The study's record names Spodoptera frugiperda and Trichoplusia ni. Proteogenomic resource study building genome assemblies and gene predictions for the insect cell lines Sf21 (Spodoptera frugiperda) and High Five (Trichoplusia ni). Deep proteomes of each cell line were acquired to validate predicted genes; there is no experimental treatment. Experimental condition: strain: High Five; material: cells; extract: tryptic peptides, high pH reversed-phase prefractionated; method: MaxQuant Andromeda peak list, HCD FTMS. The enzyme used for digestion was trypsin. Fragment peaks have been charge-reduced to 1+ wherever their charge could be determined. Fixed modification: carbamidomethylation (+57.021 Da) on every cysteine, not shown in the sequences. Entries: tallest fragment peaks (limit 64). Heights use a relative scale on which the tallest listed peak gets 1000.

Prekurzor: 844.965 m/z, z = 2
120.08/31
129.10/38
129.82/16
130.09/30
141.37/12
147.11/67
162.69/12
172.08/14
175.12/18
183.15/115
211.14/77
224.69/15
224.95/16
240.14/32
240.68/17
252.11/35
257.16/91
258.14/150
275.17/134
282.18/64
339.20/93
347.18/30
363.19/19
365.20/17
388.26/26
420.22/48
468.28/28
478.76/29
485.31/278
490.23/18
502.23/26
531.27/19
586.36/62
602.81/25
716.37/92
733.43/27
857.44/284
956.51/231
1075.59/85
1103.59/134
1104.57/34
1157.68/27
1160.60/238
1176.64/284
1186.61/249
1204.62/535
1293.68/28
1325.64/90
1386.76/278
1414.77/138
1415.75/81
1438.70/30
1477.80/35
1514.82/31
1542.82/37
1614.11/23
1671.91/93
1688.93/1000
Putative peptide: RDLELTEVFTPLQK (high)
Elemental formula: C76H125N19O24 | Calculated mass: 1687.9145 Da | Intensity explained: 80% | Bond coverage: 7 of 13 | Neutral mass: 1687.915 Da
Matched peaks: imm. F 120.08, y(1)-H2O 129.10, y(1)-NH3 130.09, y(1) 147.11, internal-PL-CO 183.15, internal-PL 211.14, y(2)-H2O 257.16, y(2)-NH3 258.14, y(2) 275.17, internal-PLQ 339.20, y(3) 388.26, b(7)-H2O 2+ 420.22, y(4)-NH3 468.28, b(8) 2+ 478.76, y(4) 485.31, y(5) 586.36, y(6) 733.43, b(7) 857.44, b(8) 956.51, a(9) 1075.59, b(9) 1103.59, a(10) 1176.64, b(10)-H2O 1186.61, b(10) 1204.62, a(12) 1386.76, b(12) 1414.77, y(13)-H2O 1514.82, b(13) 1542.82, p 1688.93